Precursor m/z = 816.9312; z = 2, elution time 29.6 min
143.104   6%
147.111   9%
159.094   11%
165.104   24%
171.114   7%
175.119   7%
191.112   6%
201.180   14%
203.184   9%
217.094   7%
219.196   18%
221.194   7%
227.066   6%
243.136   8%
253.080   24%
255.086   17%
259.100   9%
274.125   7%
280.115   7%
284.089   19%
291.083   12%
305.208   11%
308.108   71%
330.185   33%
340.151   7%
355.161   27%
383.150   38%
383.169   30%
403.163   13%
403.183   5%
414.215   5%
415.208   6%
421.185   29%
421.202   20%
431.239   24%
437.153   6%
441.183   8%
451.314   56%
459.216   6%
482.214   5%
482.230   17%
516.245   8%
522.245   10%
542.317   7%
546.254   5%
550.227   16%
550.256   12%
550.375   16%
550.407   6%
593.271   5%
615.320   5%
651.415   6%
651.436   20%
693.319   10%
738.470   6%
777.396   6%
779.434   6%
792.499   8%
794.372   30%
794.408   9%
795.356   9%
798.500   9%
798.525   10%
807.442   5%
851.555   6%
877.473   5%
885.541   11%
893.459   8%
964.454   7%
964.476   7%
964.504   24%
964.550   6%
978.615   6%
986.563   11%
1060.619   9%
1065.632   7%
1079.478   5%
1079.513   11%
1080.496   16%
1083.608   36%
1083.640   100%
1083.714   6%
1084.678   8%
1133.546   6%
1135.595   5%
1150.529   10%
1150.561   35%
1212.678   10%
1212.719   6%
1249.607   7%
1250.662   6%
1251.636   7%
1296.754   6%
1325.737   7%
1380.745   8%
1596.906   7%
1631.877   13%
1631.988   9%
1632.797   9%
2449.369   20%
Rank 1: FC(+57.02)LEPTSFTVK(+304.21)
Certainty: almost certain
Close rivals: none in contention
Mods: carbamidomethylation on C2 and an iTRAQ 8-plex tag on K11; Calculated monoisotopic mass: 1631.8536 Da; Mass error: -3.5 ppm; Share of listed intensity explained: 30%; Measured neutral mass: 1631.848 Da; Residues whose order the peaks leave open: F1-C2
Labelled peaks: 280.115 (a2); 305.208 (tag ion); 308.108 (b2); 403.163 (C(+57.02)LE internal); 403.183 (b3-H2O); 421.185 (b3); 451.314 (y1); 542.317 (y7++); 550.227 (b4); 550.375 (y2); 651.436 (y3); 798.500 (y4); 885.541 (y5); 986.563 (y6); 1065.632 (y7-H2O); 1083.640 (y7); 1212.678 (y8); 1325.737 (y9)

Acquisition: Sample: Arachis hypogaea. Sample conditions: run type: fraction series; material: shell; extract: high-pH reversed-phase peptide fraction; itraq channels: mixed treatment conditions. The proteins had been digested by trypsin. Measured on TripleTOF 5600.